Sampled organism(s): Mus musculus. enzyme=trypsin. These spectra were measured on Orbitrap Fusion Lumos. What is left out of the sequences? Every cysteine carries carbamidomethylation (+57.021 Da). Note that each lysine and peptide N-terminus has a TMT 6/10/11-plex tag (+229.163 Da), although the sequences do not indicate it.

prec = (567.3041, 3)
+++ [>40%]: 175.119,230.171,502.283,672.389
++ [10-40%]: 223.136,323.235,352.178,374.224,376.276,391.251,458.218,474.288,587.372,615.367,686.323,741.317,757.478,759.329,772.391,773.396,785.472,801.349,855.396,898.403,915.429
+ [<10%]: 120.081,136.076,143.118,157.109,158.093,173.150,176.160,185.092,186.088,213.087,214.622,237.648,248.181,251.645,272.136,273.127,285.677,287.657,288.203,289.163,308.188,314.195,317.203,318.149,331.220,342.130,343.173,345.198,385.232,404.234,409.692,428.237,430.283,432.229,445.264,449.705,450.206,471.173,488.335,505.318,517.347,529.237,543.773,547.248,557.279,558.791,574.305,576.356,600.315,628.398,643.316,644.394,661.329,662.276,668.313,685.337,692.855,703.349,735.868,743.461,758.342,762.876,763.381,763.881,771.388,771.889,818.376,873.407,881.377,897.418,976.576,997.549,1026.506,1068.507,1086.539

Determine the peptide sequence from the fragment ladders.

In neutral form, the 3+ precursor at m/z 567.3041 has a mass of 1698.890 Da.

y ladder (C-terminus first), start = water + proton (19.018):
y1 175.119: +156.101 = R
y2 331.220: +156.101 = R
y3 445.264: +114.044 = N
y4 574.305: +129.041 = E
y5 703.349: +129.044 = E
y6 818.376: +115.027 = D
y7 915.429: +97.053 = P
Whole peptide (MH+) minus the last y ion: 784.47 = unidentified residues

b ladder as read from the N-terminus, with a proton (1.007) as the base:
b1 317.203: +316.196 = S with the terminal +229.16
b2 374.224: +57.021 = G
b3 502.283: +128.059 = Q
b4 615.367: +113.084 = L/I
b5 672.389: +57.022 = G
b6 785.472: +113.083 = L/I
b8 997.549: +212.077 = a mass that would fit D + P

The peptide SGQLGLPDEENRR is the match, with a theoretical mass of 1698.885 Da. Telling L from I takes more than these masses.

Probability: 99%
Annotation:
  672.389 b5
  502.283 b3
  175.119 y1
  230.171 whole tag
  352.178 y5 2+
  898.403 y7-NH3
  615.367 b4
  458.218 y7 2+
  223.136 y3 2+
  474.288 a3
  801.349 y6-NH3
  757.478 a6
  587.372 a4
  374.224 b2
  785.472 b6
  686.323 y5-NH3
  741.317 int PDEENR
  915.429 y7
  213.087 int PD
  644.394 a5
  185.092 int PD-CO
  343.173 y5-H2O 2+
  287.657 y4 2+
  529.237 int EENR
  449.705 y7-NH3 2+
  317.203 b1
  997.549 b8
  342.130 int PDE
  428.237 y3-NH3
  703.349 y5
  214.622 y3-NH3 2+
  557.279 y4-NH3
  158.093 y1-NH3
  1068.507 y9-NH3
  186.088 int GQ
  818.376 y6
  445.264 y3
  471.173 int PDEE
  685.337 y5-H2O
  157.109 y1-H2O
  897.418 y7-H2O
  314.195 y2-NH3
  574.305 y4
  409.692 y6 2+
  331.220 y2